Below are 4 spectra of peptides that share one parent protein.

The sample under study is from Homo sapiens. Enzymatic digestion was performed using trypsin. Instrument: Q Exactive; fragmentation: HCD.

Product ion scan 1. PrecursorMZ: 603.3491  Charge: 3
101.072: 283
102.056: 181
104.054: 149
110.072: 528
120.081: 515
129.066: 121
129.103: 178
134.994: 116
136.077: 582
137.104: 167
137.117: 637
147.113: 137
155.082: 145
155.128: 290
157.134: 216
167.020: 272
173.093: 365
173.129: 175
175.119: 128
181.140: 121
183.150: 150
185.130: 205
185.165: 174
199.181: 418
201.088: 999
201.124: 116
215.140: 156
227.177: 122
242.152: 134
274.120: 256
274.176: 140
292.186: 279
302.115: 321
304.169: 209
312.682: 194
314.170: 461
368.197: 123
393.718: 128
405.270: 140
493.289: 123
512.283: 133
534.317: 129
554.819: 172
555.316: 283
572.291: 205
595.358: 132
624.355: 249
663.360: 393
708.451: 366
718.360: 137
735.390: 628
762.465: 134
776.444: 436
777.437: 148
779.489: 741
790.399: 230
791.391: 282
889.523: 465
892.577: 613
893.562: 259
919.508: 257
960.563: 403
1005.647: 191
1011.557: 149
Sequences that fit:
1) K[Label:13C(6)15N(2)]LDAGNQLALIEELHK[Label:13C(6)15N(2)] (99%)
What each peak is:
101.072: 283 Q immonium
102.056: 181 E immonium
104.054: 149 unknown
110.072: 528 H immonium
120.081: 515 unknown
129.066: 121 unknown
129.103: 178 unknown
134.994: 116 unknown
136.077: 582 unknown
137.104: 167 unknown
137.117: 637 y1-H2O
147.113: 137 unknown
155.082: 145 unknown
155.128: 290 y1
157.134: 216 unknown
167.020: 272 unknown
173.093: 365 unknown
173.129: 175 unknown
175.119: 128 unknown
181.140: 121 unknown
183.150: 150 unknown
185.130: 205 unknown
185.165: 174 unknown
199.181: 418 unknown
201.088: 999 unknown
201.124: 116 unknown
215.140: 156 unknown
227.177: 122 unknown
242.152: 134 unknown
274.120: 256 unknown
274.176: 140 y2-H2O
292.186: 279 y2
302.115: 321 unknown
304.169: 209 b6++
312.682: 194 unknown
314.170: 461 unknown
368.197: 123 b7++
393.718: 128 unknown
405.270: 140 y3
493.289: 123 b5
512.283: 133 unknown
534.317: 129 y4
554.819: 172 unknown
555.316: 283 unknown
572.291: 205 unknown
595.358: 132 unknown
624.355: 249 unknown
663.360: 393 y5
708.451: 366 unknown
718.360: 137 b7-NH3
735.390: 628 b7
762.465: 134 unknown
776.444: 436 y6
777.437: 148 unknown
779.489: 741 unknown
790.399: 230 unknown
791.391: 282 unknown
889.523: 465 y7
892.577: 613 unknown
893.562: 259 unknown
919.508: 257 b9
960.563: 403 y8
1005.647: 191 unknown
1011.557: 149 unknown

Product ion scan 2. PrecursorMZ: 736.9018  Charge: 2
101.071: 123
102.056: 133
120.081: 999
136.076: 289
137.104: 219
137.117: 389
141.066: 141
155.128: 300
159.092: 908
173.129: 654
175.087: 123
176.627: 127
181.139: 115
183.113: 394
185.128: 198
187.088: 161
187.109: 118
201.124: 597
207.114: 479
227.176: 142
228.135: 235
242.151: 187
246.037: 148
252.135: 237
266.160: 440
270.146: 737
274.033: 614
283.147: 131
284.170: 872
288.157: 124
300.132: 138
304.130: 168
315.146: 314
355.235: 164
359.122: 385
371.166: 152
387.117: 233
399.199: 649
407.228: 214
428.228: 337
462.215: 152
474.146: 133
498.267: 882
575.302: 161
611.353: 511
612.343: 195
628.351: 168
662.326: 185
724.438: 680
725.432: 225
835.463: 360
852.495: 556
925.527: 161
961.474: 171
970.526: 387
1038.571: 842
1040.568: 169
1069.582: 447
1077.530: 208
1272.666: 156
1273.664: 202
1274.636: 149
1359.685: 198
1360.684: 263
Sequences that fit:
1) LSSFWQLIVDEK[Label:13C(6)15N(2)] (99%)
What each peak is:
101.071: 123 Q immonium
102.056: 133 E immonium
120.081: 999 F immonium
136.076: 289 unknown
137.104: 219 unknown
137.117: 389 y1-H2O
141.066: 141 unknown
155.128: 300 y1
159.092: 908 W immonium
173.129: 654 a2
175.087: 123 unknown
176.627: 127 unknown
181.139: 115 unknown
183.113: 394 b2-H2O
185.128: 198 unknown
187.088: 161 unknown
187.109: 118 unknown
201.124: 597 b2
207.114: 479 unknown
227.176: 142 int. LI
228.135: 235 unknown
242.151: 187 int. QL
246.037: 148 unknown
252.135: 237 unknown
266.160: 440 y2-H2O
270.146: 737 b3-H2O
274.033: 614 unknown
283.147: 131 unknown
284.170: 872 y2
288.157: 124 b3
300.132: 138 unknown
304.130: 168 unknown
315.146: 314 int. WQ
355.235: 164 int. QLI
359.122: 385 unknown
371.166: 152 unknown
387.117: 233 unknown
399.199: 649 y3
407.228: 214 unknown
428.228: 337 int. WQL
462.215: 152 int. FWQ
474.146: 133 unknown
498.267: 882 y4
575.302: 161 int. FWQL
611.353: 511 y5
612.343: 195 unknown
628.351: 168 unknown
662.326: 185 unknown
724.438: 680 y6
725.432: 225 unknown
835.463: 360 y7-NH3
852.495: 556 y7
925.527: 161 unknown
961.474: 171 unknown
970.526: 387 unknown
1038.571: 842 y8
1040.568: 169 unknown
1069.582: 447 unknown
1077.530: 208 unknown
1272.666: 156 y10
1273.664: 202 y10 M+1
1274.636: 149 unknown
1359.685: 198 unknown
1360.684: 263 unknown

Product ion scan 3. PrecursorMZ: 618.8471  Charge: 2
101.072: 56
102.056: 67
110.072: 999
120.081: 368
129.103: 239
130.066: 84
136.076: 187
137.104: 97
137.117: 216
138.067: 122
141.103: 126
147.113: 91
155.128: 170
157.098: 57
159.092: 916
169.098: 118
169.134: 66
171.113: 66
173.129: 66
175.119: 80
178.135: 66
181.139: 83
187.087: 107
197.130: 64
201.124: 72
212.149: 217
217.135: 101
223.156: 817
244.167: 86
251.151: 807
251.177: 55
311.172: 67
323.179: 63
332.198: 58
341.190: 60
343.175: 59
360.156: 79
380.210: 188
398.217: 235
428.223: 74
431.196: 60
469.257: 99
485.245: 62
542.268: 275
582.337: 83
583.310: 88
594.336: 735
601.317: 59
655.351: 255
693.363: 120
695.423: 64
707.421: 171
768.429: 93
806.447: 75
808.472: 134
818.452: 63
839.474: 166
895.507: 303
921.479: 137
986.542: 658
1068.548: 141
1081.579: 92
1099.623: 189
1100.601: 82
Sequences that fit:
1) HLFAILGGSEGK[Label:13C(6)15N(2)] (99%)
What each peak is:
101.072: 56 unknown
102.056: 67 E immonium
110.072: 999 H immonium
120.081: 368 F immonium
129.103: 239 unknown
130.066: 84 unknown
136.076: 187 unknown
137.104: 97 unknown
137.117: 216 y1-H2O
138.067: 122 unknown
141.103: 126 unknown
147.113: 91 unknown
155.128: 170 y1
157.098: 57 unknown
159.092: 916 unknown
169.098: 118 unknown
169.134: 66 unknown
171.113: 66 int. LG
173.129: 66 unknown
175.119: 80 unknown
178.135: 66 unknown
181.139: 83 unknown
187.087: 107 unknown
197.130: 64 unknown
201.124: 72 unknown
212.149: 217 y2
217.135: 101 unknown
223.156: 817 a2
244.167: 86 unknown
251.151: 807 b2
251.177: 55 unknown
311.172: 67 unknown
323.179: 63 y3-H2O
332.198: 58 int. LFA
341.190: 60 y3
343.175: 59 unknown
360.156: 79 unknown
380.210: 188 b3-H2O
398.217: 235 b3
428.223: 74 y4
431.196: 60 unknown
469.257: 99 b4
485.245: 62 y5
542.268: 275 y6
582.337: 83 b5
583.310: 88 unknown
594.336: 735 unknown
601.317: 59 unknown
655.351: 255 y7
693.363: 120 unknown
695.423: 64 b6
707.421: 171 unknown
768.429: 93 y8
806.447: 75 unknown
808.472: 134 unknown
818.452: 63 unknown
839.474: 166 y9
895.507: 303 unknown
921.479: 137 unknown
986.542: 658 y10
1068.548: 141 unknown
1081.579: 92 unknown
1099.623: 189 y11
1100.601: 82 unknown

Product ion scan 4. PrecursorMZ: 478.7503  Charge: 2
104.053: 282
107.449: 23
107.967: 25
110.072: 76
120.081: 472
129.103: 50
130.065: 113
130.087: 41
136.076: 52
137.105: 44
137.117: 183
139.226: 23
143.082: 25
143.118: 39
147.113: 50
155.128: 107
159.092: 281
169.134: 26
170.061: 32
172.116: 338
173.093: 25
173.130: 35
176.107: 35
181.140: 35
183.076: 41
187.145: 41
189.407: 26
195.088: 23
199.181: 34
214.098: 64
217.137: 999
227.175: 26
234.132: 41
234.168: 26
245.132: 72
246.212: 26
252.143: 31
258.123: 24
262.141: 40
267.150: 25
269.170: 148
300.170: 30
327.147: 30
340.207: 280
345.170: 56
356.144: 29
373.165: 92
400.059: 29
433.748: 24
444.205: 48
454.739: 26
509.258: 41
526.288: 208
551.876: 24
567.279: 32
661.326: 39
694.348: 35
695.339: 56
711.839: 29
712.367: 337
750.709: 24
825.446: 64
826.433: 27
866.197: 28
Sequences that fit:
1) MIWWANK[Label:13C(6)15N(2)] (99%)
What each peak is:
104.053: 282 M immonium
107.449: 23 unknown
107.967: 25 unknown
110.072: 76 unknown
120.081: 472 unknown
129.103: 50 unknown
130.065: 113 unknown
130.087: 41 unknown
136.076: 52 unknown
137.105: 44 unknown
137.117: 183 y1-H2O
139.226: 23 unknown
143.082: 25 unknown
143.118: 39 unknown
147.113: 50 unknown
155.128: 107 y1
159.092: 281 W immonium
169.134: 26 unknown
170.061: 32 unknown
172.116: 338 unknown
173.093: 25 unknown
173.130: 35 unknown
176.107: 35 unknown
181.140: 35 unknown
183.076: 41 unknown
187.145: 41 unknown
189.407: 26 unknown
195.088: 23 unknown
199.181: 34 unknown
214.098: 64 unknown
217.137: 999 a2
227.175: 26 unknown
234.132: 41 unknown
234.168: 26 unknown
245.132: 72 b2
246.212: 26 unknown
252.143: 31 y2-NH3
258.123: 24 int. WA
262.141: 40 unknown
267.150: 25 unknown
269.170: 148 y2
300.170: 30 int. IW
327.147: 30 unknown
340.207: 280 y3
345.170: 56 int. WW-CO
356.144: 29 unknown
373.165: 92 int. WW
400.059: 29 unknown
433.748: 24 unknown
444.205: 48 int. WWA
454.739: 26 unknown
509.258: 41 y4-NH3
526.288: 208 y4
551.876: 24 unknown
567.279: 32 unknown
661.326: 39 unknown
694.348: 35 unknown
695.339: 56 y5-NH3
711.839: 29 unknown
712.367: 337 y5
750.709: 24 unknown
825.446: 64 y6
826.433: 27 unknown
866.197: 28 unknown

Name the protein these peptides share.
Stalled ribosome sensor GCN1 (GCN1, Q92616).